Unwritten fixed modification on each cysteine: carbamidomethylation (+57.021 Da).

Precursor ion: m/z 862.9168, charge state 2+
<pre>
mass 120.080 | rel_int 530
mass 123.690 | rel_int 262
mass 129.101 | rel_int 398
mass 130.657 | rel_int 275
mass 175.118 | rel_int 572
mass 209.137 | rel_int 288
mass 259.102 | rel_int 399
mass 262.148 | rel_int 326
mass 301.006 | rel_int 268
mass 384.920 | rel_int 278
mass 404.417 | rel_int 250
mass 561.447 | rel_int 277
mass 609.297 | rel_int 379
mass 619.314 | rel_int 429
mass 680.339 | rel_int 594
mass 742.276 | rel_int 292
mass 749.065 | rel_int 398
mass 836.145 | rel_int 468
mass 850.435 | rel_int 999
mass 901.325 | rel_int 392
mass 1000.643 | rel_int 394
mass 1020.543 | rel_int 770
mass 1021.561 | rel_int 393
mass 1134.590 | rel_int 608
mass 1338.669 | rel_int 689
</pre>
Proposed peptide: SGNQGFNGIAVAAFESR
Reliability: 99%
PTMs: none; Formula: C74H113N23O25; Precursor error: -5.1 ppm; Intensity explained: 54%; Protein match: Putative Uroporphyrinogen III synthase HemD (NITMOv2_4528, A0A0K2GJX4); Location: 2-18; Taxon: Nitrospira moscoviensis; Observed mass: 1723.819 Da; Order not shown by the fragments: S1-N3, G5-F6, G8-I9, A10-V11, A13-E15
Peak identities: immonium F 120.08, y1 175.12, b3 259.10, y2 262.15, y5 609.30, y6 680.34, y8 850.44, y10 1020.54, y11 1134.59, y13 1338.67

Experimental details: Organism(s): Nitrospira moscoviensis. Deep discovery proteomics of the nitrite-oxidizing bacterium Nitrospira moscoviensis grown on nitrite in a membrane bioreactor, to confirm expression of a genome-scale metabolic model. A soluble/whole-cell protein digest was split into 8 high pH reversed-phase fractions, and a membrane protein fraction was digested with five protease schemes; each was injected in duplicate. Sample conditions: run type: fraction series; strain: M-1; genome: NZ_CP011801.1; material: cells; medium: NOB mineral salts medium with nitrite; setting: membrane bioreactor, steady state; extract: soluble protein fraction, high pH reversed-phase fractionated; fraction: high pH fraction 8. Protease for the digest: trypsin. The instrument in this experiment was Q Exactive.